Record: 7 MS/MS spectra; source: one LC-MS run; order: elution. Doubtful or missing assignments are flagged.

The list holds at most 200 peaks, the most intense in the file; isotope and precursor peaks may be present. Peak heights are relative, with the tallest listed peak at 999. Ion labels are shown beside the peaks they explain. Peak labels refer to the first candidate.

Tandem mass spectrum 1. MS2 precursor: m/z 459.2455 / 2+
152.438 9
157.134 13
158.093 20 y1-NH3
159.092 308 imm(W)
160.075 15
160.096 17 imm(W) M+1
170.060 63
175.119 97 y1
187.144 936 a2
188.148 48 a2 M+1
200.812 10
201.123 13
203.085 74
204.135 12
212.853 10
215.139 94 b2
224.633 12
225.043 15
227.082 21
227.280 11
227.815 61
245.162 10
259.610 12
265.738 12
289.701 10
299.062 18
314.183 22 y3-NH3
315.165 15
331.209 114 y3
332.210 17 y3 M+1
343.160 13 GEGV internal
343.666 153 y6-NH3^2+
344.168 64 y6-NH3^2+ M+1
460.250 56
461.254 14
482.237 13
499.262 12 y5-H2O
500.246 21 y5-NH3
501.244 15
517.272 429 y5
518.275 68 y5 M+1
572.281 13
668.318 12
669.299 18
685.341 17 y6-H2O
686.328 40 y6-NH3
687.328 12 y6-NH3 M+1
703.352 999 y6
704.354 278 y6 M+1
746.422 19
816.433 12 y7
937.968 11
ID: TLWGEGVR
Estimated probability: 0.90
Could also be: nothing close
Calculated monoisotopic mass: 916.4767 Da
Observed mass: 916.476 Da
Stretches of unproven order: G4-E5, G6-V7

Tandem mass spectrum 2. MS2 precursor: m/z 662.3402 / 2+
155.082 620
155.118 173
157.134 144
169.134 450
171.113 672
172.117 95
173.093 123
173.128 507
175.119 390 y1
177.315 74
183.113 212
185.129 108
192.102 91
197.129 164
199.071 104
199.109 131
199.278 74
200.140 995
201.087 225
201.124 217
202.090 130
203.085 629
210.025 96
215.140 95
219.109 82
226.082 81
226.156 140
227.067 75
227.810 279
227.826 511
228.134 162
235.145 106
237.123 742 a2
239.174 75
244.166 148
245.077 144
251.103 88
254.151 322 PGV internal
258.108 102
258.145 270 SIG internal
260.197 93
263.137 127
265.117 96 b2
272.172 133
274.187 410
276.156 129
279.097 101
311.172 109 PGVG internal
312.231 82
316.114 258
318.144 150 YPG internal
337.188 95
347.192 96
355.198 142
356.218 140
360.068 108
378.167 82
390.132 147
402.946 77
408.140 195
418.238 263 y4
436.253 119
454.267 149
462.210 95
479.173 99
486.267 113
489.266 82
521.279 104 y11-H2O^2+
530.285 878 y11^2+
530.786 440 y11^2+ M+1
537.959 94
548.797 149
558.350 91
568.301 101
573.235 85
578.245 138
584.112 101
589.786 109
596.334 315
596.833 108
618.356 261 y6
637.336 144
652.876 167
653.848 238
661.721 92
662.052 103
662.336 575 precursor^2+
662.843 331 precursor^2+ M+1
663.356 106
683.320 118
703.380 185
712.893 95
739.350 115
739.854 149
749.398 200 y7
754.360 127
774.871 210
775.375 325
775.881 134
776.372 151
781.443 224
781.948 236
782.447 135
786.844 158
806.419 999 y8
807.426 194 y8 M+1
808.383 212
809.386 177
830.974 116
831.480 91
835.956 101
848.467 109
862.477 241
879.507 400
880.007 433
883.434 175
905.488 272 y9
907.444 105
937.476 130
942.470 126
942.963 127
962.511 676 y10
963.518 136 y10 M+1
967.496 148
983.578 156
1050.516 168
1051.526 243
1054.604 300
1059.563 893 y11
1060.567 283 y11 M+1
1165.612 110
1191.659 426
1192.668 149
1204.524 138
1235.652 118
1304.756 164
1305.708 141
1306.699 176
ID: TYPGVGMSIGVSR
Estimated probability: 0.99
Could also be: nothing close
Calculated monoisotopic mass: 1322.6653 Da
Observed mass: 1322.666 Da
Stretches of unproven order: T1-Y2, S8-I9, G10-S12

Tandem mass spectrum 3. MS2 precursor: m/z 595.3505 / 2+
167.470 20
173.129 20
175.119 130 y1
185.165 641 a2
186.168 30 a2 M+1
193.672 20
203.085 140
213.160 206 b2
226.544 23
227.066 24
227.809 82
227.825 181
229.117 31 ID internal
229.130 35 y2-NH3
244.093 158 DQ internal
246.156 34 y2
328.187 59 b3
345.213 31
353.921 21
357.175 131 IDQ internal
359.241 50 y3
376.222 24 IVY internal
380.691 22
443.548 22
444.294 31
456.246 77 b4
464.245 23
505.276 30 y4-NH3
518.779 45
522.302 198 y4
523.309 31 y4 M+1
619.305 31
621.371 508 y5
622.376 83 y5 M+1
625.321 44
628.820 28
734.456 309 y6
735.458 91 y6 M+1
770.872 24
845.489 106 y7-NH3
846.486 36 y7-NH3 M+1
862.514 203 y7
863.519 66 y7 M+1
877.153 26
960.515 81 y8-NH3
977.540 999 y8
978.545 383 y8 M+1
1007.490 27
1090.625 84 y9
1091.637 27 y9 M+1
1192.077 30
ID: VIDQIVYLAR
Estimated probability: 0.99
Could also be: nothing close
Calculated monoisotopic mass: 1188.6867 Da
Observed mass: 1188.686 Da
Stretches of unproven order: none

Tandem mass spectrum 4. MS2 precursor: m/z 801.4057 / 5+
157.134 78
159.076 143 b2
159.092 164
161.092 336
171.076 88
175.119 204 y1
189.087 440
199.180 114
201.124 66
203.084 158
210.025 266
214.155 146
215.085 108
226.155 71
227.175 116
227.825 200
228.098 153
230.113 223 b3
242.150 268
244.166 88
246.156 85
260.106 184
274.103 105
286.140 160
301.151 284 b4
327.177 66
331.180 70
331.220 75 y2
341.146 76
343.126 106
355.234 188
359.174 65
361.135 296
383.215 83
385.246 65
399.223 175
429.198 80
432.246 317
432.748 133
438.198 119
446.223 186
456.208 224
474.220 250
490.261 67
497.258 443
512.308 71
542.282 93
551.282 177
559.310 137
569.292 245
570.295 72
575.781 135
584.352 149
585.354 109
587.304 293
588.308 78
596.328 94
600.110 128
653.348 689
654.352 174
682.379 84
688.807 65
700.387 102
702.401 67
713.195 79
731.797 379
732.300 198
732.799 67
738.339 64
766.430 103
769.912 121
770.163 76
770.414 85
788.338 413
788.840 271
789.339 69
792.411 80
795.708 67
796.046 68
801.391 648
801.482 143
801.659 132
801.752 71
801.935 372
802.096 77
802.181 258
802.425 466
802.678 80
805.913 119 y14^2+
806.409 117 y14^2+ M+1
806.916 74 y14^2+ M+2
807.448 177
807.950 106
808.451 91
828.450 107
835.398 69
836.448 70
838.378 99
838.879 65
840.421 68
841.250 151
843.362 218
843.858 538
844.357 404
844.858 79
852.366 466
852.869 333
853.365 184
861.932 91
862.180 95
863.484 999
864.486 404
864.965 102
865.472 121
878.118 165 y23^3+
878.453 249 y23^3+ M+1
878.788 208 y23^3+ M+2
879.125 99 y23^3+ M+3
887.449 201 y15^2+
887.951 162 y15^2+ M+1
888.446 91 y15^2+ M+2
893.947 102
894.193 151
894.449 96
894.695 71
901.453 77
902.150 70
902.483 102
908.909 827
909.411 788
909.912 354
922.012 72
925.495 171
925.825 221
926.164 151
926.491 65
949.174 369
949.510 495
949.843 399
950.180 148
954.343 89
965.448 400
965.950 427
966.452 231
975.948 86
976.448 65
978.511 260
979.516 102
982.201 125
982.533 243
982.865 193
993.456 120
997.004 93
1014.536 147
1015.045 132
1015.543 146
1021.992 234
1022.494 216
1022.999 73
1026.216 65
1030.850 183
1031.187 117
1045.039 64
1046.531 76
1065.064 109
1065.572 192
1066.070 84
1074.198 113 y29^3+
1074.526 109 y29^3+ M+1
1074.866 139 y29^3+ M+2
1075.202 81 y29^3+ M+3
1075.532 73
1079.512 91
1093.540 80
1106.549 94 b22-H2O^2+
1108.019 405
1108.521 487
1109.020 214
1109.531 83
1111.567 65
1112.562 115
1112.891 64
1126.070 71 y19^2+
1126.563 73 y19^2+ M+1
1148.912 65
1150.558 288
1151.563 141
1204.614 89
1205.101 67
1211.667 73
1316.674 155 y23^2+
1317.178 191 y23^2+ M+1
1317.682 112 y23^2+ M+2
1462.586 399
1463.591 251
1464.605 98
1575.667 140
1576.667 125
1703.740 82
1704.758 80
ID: SAAAIQQIMDDAGVPKGVYTNVYASHDQVETIIADRR
Estimated probability: 0.60
Could also be: something unlisted (prob. 0.40)
Observed mass: 4001.992 Da

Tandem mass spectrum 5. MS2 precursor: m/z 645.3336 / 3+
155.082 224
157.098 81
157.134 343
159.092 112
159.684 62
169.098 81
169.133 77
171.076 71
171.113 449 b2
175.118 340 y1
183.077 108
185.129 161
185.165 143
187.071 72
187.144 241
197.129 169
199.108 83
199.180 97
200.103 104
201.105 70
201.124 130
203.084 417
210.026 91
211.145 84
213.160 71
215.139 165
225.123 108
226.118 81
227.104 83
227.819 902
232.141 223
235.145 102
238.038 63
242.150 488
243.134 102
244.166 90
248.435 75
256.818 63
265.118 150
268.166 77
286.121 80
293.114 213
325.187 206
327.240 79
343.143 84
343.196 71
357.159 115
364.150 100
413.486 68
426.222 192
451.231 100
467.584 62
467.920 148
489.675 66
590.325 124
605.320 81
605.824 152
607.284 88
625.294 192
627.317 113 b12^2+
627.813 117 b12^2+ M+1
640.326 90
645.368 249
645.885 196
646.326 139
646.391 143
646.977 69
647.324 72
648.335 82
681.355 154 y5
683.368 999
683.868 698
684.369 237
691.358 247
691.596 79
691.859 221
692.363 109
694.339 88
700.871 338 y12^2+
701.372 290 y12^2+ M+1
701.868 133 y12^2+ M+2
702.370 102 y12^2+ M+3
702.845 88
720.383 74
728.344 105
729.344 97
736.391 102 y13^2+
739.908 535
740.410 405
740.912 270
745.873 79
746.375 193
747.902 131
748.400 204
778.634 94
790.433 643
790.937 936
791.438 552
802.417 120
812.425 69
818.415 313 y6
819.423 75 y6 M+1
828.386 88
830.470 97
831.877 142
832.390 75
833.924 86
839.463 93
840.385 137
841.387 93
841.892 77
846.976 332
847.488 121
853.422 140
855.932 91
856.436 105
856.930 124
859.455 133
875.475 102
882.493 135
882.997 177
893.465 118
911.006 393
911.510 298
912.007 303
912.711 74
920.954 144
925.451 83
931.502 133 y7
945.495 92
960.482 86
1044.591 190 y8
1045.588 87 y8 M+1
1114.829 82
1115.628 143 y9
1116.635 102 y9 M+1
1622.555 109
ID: GIYEAPGMALLHITYER
Estimated probability: 0.90
Could also be: nothing close
Calculated monoisotopic mass: 1932.9768 Da
Observed mass: 1932.979 Da
Stretches of unproven order: G1-I2, Y3-E4, P6-M8, I13-E16

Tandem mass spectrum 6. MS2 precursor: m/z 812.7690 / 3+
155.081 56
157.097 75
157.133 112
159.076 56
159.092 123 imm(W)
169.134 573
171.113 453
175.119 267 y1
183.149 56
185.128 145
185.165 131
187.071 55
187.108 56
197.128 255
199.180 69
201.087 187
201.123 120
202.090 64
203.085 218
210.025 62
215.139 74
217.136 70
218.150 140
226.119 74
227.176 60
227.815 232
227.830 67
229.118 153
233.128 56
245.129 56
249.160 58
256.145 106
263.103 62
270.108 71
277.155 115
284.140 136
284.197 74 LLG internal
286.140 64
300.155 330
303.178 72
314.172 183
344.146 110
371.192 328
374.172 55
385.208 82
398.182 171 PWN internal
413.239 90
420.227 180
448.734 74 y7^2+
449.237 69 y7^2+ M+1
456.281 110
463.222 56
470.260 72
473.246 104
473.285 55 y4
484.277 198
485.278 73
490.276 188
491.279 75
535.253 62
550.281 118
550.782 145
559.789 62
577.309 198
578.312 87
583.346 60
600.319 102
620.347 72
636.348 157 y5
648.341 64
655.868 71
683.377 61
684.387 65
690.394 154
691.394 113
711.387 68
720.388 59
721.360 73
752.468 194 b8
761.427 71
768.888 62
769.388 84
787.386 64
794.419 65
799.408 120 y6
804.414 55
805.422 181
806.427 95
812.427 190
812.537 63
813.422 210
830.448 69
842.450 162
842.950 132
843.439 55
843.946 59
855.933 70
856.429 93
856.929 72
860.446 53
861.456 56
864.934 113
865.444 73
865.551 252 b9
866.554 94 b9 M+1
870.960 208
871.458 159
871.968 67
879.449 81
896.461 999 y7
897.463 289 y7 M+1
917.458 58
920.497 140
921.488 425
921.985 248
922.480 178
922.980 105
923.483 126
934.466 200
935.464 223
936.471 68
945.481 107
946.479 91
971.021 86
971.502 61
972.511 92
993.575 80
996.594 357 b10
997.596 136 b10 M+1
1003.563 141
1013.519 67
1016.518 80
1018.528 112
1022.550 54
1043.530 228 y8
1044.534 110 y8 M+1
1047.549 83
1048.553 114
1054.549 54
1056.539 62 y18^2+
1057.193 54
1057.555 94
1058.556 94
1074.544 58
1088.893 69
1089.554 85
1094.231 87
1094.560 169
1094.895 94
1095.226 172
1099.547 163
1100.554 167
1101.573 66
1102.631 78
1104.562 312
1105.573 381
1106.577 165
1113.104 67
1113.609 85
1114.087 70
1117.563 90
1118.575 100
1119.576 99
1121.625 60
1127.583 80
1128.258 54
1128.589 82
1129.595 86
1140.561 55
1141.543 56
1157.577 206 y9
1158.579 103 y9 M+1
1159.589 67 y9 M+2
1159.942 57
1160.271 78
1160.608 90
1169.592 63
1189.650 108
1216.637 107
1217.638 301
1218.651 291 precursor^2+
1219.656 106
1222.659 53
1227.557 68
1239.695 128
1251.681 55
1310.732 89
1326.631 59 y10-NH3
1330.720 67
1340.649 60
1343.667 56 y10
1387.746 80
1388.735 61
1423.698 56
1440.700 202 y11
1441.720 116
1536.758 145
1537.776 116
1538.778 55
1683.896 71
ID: KPVGSLLGIMPWNFPYYQVAR
Estimated probability: 0.90
Could also be: nothing close
Calculated monoisotopic mass: 2435.2824 Da
Observed mass: 2435.285 Da
Stretches of unproven order: K1-V3, G4-G8, Q18-A20
Likely co-fragmented peptide: GEIIPRPITSNYREGLSVLEYFIASHGAR, charge 4, m/z 812.18; its peaks: b2 187.071, b3 300.155, y3 303.178, b4 413.239, y7 711.387

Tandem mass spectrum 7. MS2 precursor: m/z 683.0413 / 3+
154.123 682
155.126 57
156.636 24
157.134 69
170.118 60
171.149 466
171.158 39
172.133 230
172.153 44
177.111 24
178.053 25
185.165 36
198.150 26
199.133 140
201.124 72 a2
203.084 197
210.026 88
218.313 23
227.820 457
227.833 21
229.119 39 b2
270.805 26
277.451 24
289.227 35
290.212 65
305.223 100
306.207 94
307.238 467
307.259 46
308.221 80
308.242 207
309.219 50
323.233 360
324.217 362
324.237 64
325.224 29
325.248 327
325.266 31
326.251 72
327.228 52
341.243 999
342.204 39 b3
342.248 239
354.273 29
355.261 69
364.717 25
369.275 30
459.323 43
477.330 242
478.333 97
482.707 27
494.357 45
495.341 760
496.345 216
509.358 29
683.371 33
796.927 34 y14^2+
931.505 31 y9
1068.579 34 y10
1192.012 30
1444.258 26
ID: DLILFTYLHLAADEALTK
Estimated probability: 0.90
Could also be: nothing close
Calculated monoisotopic mass: 2046.1037 Da
Observed mass: 2046.102 Da
Stretches of unproven order: D1-L2, F5-L8, L10-K18

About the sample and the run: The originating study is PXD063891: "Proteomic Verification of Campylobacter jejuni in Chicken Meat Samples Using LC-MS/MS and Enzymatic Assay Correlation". Bacterial colonies isolated from retail chicken meat, screened with a chromogenic hippuricase assay for Campylobacter jejuni, were analysed by shotgun proteomics to verify species identity. Isolates with both positive and negative enzymatic results were included. Recorded for this sample: material: bacterial colonies isolated from retail chicken meat; medium: selective agar, microaerobic, 37 °C; extract: whole-cell lysate, in-gel trypsin digest. The proteins had been digested by trypsin. The measurements were made on Orbitrap Exploris 240.